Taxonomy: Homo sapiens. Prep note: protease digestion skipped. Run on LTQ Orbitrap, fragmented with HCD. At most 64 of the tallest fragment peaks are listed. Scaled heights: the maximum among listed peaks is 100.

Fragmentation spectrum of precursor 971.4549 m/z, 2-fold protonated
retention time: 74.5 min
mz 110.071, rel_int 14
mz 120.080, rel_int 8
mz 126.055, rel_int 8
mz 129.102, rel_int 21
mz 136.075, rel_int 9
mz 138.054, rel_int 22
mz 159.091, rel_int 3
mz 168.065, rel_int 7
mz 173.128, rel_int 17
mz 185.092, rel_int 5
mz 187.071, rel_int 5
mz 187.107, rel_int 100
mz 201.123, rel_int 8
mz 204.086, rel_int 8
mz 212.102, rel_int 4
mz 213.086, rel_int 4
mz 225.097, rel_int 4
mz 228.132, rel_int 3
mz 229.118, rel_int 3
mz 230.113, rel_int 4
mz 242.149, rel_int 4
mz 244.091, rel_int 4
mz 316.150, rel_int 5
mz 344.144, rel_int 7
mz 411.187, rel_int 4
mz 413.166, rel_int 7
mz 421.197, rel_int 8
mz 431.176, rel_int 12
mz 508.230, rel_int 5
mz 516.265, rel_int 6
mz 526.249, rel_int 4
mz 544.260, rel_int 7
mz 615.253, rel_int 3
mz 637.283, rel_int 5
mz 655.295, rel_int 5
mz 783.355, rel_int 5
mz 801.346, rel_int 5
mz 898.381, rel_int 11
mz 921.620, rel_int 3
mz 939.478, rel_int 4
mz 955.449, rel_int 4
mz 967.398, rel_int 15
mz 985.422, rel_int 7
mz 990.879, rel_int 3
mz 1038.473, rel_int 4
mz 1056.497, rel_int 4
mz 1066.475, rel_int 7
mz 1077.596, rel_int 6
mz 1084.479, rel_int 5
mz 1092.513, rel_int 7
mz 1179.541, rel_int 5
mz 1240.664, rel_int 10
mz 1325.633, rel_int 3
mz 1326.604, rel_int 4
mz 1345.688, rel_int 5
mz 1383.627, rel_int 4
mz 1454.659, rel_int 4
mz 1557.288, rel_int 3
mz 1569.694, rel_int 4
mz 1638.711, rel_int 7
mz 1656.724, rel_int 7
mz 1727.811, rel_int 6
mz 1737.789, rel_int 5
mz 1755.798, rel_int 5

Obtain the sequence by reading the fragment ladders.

Precursor m/z = 971.4549, charge = 2+, neutral mass = 1940.895 Da.

b-ion ladder, read starting at the N-terminus, from a single proton (1.007):
b2 201.123: +200.116 = maybe L/I + S, or T + V; order not shown
b3 316.150: +115.027 = D
b4 431.176: +115.026 = D
b5 544.260: +113.084 = L/I
b? 955.449: +411.189 = a gap of unknown composition
b? 1092.513: +137.064 = H
b? 1179.541: +87.028 = S
b? 1326.604: +147.063 = F
b? 1383.627: +57.023 = G
b? 1454.659: +71.032 = A
b? 1569.694: +115.035 = D
b? 1656.724: +87.030 = S
b? 1755.798: +99.074 = V
Difference between MH+ less water and the last b ion: 168.09 = maybe A + P; order not shown

Sequence with mass gaps: <gap 200.116>DDL<gap 411.189>HSFGADSV<gap 168.09>. Each L may be isoleucine.

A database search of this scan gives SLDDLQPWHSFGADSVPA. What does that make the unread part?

200.116 Da is SL, whose residues add up to 200.116.
411.189 Da is QPW, whose residues add up to 411.191.
168.09 Da is PA, whose residues add up to 168.090.
Peptide mass: 1940.890 Da (calculated).

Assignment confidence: 0.99
Ion assignments: 110.071 = immonium H; 120.080 = immonium F; 159.091 = immonium W; 173.128 = a2; 187.071 = internal AD; 187.107 = y2; 201.123 = b2; 225.097 = internal HS; 229.118 = internal LD; 242.149 = internal LQ; 244.091 = internal GAD; 316.150 = b3; 344.144 = internal LDD; 413.166 = b4-H2O; 421.197 = internal PWH; 431.176 = b4; 508.230 = internal PWHS; 516.265 = a5; 526.249 = b5-H2O; 544.260 = b5; 655.295 = b6-NH3; 955.449 = b8; 1092.513 = b9; 1179.541 = b10; 1326.604 = b11; 1383.627 = b12; 1454.659 = b13; 1569.694 = b14; 1638.711 = b15-H2O; 1656.724 = b15; 1737.789 = b16-H2O; 1755.798 = b16